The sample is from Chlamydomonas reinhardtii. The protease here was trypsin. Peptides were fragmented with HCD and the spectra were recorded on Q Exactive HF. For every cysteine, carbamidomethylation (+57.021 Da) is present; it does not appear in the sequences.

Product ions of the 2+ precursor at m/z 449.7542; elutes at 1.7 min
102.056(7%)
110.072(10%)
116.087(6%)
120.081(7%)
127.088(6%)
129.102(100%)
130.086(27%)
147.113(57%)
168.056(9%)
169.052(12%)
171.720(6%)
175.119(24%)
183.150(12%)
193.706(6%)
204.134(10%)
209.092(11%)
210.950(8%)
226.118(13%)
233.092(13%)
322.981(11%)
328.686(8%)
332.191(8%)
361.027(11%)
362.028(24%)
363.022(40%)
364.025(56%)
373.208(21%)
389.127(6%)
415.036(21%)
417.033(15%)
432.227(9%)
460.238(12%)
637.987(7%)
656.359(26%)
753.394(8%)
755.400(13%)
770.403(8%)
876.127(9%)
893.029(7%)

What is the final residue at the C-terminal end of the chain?
Lysine, symbol K.

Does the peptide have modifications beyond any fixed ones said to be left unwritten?
None to report.

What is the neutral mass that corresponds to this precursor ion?
Using (m/z − 1.00728) × 2, the mass is 897.494 Da.

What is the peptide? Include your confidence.
KNPVSPEK (almost certain)

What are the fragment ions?
y1-H2O 129.102; y1 147.113; y1-NH3 130.086; y6 656.359; y3 373.208; b2-NH3 226.118; y4 460.238; y7 770.403; y6++ 328.686; imm. E 102.056

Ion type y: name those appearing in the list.
y1, y3, y4, y6 and y7.

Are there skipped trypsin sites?
1 in total, after K1.

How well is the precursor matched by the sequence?
The theoretical m/z is 449.7533, which gives an error of +2.1 ppm.

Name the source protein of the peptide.
Glycine--tRNA ligase (CHLRE_05g233800v5, A0A2K3DRT1), residues 186 to 193.